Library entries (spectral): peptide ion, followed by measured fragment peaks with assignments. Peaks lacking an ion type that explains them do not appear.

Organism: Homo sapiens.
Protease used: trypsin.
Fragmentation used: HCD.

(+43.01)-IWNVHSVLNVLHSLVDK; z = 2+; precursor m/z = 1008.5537
129.102/33 [a1],
147.113/20 [y1],
159.091/61 [imm. W],
225.097/20 [int HS],
262.139/35 [y2],
301.128/80 [int WN],
343.174/28 [b2],
361.206/26 [y3],
457.218/72 [b3],
474.292/27 [y4],
556.284/41 [b4],
561.322/50 [y5],
665.352/20 [a5],
693.342/45 [b5],
698.379/65 [y6],
728.391/12 [b12^2],
730.913/54 [y13^2],
771.917/41 [b13^2],
780.382/26 [b6],
811.459/31 [y7],
819.448/24 [b14-H2O^2],
828.457/27 [b14^2],
837.464/31 [y15^2],
861.436/22 [b7-H2O],
921.996/20 [y16-NH3^2],
930.510/62 [y16^2],
935.500/30 [b16^2],
999.542/21 [parent-H2O^2],
1000.040/54 [parent-NH3^2],
1024.571/24 [y9],
1106.572/20 [b9],
1137.655/52 [y10],
1205.636/25 [b10],
1236.737/35 [y11],
1318.719/30 [b11],
1323.760/88 [y12],
1460.810/100 [y13]
Estimated probability: 99%

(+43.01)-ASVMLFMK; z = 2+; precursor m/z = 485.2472
120.081/49 [imm. F],
129.102/42 [y1-H2O],
130.086/24 [y1-NH3],
147.112/43 [y1],
159.112/24 [int SV-CO],
169.097/8 [int SV-H2O],
184.070/12 [b2-H2O],
187.107/9 [int SV],
202.081/23 [b2],
203.119/9 [int VM-CO],
217.137/13 [int ML-CO],
231.115/10 [int VM],
233.164/10 [int LF-CO],
245.130/26 [int ML],
260.141/8 [y2-H2O],
261.158/16 [int LF],
278.152/49 [y2],
283.139/29 [b3-H2O],
301.150/18 [b3],
318.148/21 [int SVM],
344.200/7 [int VML],
392.198/37 [int MLF],
425.219/53 [y3],
431.231/14 [int SVML],
432.189/7 [b4],
538.305/47 [y4],
669.343/100 [y5],
768.411/28 [y6],
855.441/35 [y7]
Estimated probability: 99%

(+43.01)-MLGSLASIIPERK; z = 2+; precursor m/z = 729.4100
129.102/66 [y1-H2O],
130.086/25 [y1-NH3],
143.118/17 [int LG-CO],
147.112/41 [y1],
157.133/18 [int LA-CO],
171.112/16 [int LG],
173.128/25 [int SL-CO],
175.053/57 [b1],
183.149/21 [int IP-CO],
185.128/33 [int LA],
199.180/21 [int II-CO],
201.123/20 [int SL],
211.144/21 [int IP],
227.174/19 [int II],
240.133/22 [int LGS-H2O],
258.144/24 [int LGS],
288.137/44 [b2],
345.158/35 [b3],
414.178/54 [b4-H2O],
432.188/29 [b4],
527.262/32 [b5-H2O],
529.307/100 [y4],
545.272/10 [b5],
616.312/9 [b6],
642.391/64 [y5],
755.475/18 [y6],
816.432/9 [b8],
842.510/71 [y7],
913.544/100 [y8],
1113.656/18 [y10],
1170.677/46 [y11],
1283.763/17 [y12]
Estimated probability: 99%

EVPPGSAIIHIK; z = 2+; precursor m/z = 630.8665
129.102/12 [y1-H2O],
130.086/7 [y1-NH3],
147.112/12 [y1],
201.123/13 [a2],
223.154/4 [int IH-CO],
229.118/3 [b2],
251.149/7 [int IH],
260.196/9 [y2],
313.151/3 [int PGSA],
397.255/6 [y3],
426.234/3 [int PGSAI],
459.284/3 [y9-H2O^2],
468.286/29 [y9^2],
507.807/4 [y10-H2O^2],
510.336/4 [y4],
516.812/100 [y10^2],
523.288/5 [int PPGSAI],
838.512/10 [y8],
935.564/24 [y9],
1032.622/8 [y10]
Estimated probability: 99%